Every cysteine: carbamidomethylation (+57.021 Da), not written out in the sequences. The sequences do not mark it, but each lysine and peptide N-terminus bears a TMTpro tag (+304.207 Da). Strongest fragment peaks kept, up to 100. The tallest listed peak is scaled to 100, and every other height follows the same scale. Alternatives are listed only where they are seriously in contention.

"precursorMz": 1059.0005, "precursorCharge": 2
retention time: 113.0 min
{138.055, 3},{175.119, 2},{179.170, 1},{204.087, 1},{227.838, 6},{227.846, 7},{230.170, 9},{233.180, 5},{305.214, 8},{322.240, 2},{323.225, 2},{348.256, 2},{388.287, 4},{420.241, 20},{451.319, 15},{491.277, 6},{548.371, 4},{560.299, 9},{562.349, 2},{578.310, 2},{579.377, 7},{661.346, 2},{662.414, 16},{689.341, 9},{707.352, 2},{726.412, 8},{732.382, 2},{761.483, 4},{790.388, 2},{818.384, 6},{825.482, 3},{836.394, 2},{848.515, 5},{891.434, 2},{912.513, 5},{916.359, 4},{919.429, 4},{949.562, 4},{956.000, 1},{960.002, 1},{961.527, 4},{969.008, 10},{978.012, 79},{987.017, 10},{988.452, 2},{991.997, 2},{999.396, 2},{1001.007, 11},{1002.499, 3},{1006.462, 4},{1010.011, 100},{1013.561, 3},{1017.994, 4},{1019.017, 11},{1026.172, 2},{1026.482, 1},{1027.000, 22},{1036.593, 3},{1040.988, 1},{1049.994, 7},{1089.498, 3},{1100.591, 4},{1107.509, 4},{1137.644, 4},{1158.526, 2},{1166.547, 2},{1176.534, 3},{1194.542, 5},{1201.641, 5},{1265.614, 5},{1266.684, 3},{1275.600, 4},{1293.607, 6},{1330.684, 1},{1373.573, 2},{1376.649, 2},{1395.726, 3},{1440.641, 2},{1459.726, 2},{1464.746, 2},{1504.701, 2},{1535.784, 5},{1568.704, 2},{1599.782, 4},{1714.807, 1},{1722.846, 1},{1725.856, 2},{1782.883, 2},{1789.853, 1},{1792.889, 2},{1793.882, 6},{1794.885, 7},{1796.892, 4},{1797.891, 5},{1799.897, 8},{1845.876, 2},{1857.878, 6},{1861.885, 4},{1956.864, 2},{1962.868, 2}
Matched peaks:
* 305.214 = whole tag
* 420.241 = b1
* 451.319 = y1
* 491.277 = b2
* 560.299 = b3-H3PO4
* 562.349 = y2-NH3
* 579.377 = y2
* 662.414 = y3-CH4SO
* 689.341 = b4-H3PO4
* 726.412 = y3
* 761.483 = y4-CH4SO
* 818.384 = b5-H3PO4
* 825.482 = y4
* 848.515 = y5-CH4SO
* 912.513 = y5
* 916.359 = b5
* 919.429 = b6-H3PO4
* 949.562 = y6-CH4SO
* 999.396 = b6-H2O
* 1006.462 = b7-H3PO4
* 1010.011 = precursor-H3PO4 2+
* 1013.561 = y6
* 1027.000 = precursor-CH4SO 2+
* 1036.593 = y7-CH4SO
* 1049.994 = precursor-H2O 2+
* 1100.591 = y7
* 1107.509 = b8-H3PO4
* 1137.644 = y8-CH4SO
* 1194.542 = b9-H3PO4
* 1201.641 = y8
* 1266.684 = y9-CH4SO
* 1293.607 = b10-H3PO4
* 1330.684 = y9
* 1373.573 = b10-H2O
* 1395.726 = y10-CH4SO
* 1440.641 = b11-H3PO4
* 1459.726 = y10
* 1568.704 = b12-H3PO4
* 1599.782 = y12-H3PO4
Ranking:
1) DAS(ph)EETSTSVM(ox)QK 99%
Calculated monoisotopic mass: 2115.9892 Da
Error: -1.3 ppm
Bond coverage: 12 of 12
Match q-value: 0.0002
From protein: Nonsense-mediated mRNA decay factor SMG9 (SMG9, Q9H0W8)

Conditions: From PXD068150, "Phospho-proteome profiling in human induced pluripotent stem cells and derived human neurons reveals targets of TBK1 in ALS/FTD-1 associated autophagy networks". The biological source of the sample is Homo sapiens. Recorded for this sample: method: TMTpro 18-plex, Orbitrap HCD MS2. Proteolysis: trypsin. The spectra were recorded with HCD fragmentation.